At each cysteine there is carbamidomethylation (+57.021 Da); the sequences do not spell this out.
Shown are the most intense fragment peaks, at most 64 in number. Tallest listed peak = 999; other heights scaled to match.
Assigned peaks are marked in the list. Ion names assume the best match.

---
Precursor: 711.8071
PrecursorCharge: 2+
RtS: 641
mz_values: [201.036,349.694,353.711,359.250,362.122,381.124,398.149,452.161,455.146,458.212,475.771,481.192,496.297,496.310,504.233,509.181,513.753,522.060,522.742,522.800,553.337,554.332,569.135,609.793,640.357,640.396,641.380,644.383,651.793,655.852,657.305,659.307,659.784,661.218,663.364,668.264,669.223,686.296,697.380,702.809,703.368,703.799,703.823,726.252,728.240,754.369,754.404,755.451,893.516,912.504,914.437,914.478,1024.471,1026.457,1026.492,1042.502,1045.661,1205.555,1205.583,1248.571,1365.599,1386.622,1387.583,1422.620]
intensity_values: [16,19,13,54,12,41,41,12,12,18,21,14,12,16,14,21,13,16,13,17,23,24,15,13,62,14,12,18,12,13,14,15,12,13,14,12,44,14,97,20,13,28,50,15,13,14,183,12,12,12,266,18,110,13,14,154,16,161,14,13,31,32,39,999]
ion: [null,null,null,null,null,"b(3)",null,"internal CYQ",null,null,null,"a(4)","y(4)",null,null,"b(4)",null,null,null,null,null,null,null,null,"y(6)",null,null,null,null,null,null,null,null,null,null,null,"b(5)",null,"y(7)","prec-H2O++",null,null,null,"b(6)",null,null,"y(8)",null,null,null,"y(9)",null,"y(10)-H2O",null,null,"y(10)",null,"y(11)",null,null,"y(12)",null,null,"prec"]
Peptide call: GCYQCGGSGHLAR
Chance of being right: 99%
Competing matches: none close
PTMs: only the fixed ones | Chemical formula: C56H87N21O19S2 | Backbone bonds with an ion: 8 of 12 | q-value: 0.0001 | Precursor neutral mass: 1421.600 Da

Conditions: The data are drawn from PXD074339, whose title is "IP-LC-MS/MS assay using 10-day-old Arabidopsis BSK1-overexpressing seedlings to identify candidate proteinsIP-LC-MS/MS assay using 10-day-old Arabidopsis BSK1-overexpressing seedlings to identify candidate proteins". This one is from Arabidopsis thaliana. Conditions of this sample: material: seedlings; time: 10 days; extract: anti-GFP immunoprecipitation. Protease for the digest: trypsin. Acquired on timsTOF Pro with CID.